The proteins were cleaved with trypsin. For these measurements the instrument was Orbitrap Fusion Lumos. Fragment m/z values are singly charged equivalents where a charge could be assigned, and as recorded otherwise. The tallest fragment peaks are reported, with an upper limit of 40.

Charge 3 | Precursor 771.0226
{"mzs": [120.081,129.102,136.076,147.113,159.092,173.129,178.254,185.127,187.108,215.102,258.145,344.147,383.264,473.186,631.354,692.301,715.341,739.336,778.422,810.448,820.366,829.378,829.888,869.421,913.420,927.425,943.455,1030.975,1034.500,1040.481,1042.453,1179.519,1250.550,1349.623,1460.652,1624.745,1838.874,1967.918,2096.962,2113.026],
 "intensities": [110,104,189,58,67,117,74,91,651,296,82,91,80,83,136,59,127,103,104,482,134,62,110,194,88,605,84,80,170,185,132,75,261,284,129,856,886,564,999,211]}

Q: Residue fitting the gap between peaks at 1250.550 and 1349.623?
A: Gap 99.073: valine (V), residue mass 99.068.

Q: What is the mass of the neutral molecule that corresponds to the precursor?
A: 2310.046 Da = 3 × (m/z − 1.00728).

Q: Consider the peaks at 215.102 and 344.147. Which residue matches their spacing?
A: A gap of 129.045 fits glutamate (E), residue mass 129.043.

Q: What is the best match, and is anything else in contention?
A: DVEETLFQVAHDPDC(+57.02)GDVVR(+10.01), probability 99%

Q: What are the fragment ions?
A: 120.081 -> immonium F | 185.127 -> y1 | 187.108 -> a2 | 215.102 -> b2 | 344.147 -> b3 | 383.264 -> y3 | 473.186 -> b4 | 715.341 -> y6 | 739.336 -> y13(2+) | 869.421 -> y15(2+) | 927.425 -> y8 | 1040.481 -> y18-NH3(2+) | 1042.453 -> y9 | 1179.519 -> y10 | 1250.550 -> y11 | 1349.623 -> y12 | 1460.652 -> y13-NH3 | 1624.745 -> y14 | 1838.874 -> y16 | 1967.918 -> y17 | 2096.962 -> y18

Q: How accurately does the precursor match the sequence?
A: The m/z calculates to 771.0227, so the error is -0.1 ppm.

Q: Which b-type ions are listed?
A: b2, b3 and b4.

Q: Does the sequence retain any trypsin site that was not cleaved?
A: The peptide contains none.